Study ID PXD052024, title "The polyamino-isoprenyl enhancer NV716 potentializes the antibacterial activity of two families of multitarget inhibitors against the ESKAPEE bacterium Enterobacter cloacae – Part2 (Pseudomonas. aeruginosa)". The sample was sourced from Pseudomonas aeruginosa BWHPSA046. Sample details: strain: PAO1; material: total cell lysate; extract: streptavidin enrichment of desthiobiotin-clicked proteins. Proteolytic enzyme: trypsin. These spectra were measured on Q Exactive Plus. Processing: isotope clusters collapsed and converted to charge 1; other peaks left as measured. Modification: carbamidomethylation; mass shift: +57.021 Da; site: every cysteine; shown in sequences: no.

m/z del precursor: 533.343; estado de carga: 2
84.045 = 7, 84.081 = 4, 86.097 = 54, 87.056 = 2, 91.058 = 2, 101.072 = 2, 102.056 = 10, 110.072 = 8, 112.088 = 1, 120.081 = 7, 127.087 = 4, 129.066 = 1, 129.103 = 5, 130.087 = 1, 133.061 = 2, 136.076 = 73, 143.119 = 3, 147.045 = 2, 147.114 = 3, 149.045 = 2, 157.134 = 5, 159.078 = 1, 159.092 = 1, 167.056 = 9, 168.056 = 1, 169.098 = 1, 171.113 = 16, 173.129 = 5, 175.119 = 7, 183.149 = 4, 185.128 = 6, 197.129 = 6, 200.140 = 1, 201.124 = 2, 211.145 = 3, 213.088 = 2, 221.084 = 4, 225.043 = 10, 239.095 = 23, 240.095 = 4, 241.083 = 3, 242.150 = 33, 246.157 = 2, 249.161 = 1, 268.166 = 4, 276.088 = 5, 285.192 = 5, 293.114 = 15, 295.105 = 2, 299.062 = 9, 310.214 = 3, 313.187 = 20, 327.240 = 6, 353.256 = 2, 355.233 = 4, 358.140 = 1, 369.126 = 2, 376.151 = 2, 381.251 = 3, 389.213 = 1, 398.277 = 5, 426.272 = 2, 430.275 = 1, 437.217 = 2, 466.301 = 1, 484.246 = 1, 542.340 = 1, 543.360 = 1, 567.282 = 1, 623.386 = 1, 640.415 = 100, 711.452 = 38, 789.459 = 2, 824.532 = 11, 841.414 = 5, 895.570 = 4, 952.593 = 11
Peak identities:
Imm-L/I: 86.097
internal GA-28: 101.072
Imm-R-17: 112.088
internal GA: 129.066
a2: 143.119
internal AL-28: 157.134
internal AP: 169.098
b2: 171.113
y1: 175.119
internal PL-28: 183.149
internal AL: 185.128
internal PL: 211.145
b3: 242.150
y2: 246.157
internal GALA: 313.187
a4: 327.240
b4: 355.233
a5: 398.277
b5: 426.272
y4: 430.275
internal PLALA: 466.301
y5: 543.360
y6-17: 623.386
y6: 640.415
y7: 711.452
y8: 824.532
y9: 895.570
y10: 952.593
ID: LGALAPLALAR
Confidence: secure, 99%
Other contenders: none
PTMs: none
Chemical formula: C49H88N14O12
Matched intensity: 56%
Bonds covered: 9 of 10
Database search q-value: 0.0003
Order not shown by the fragments: A8-L9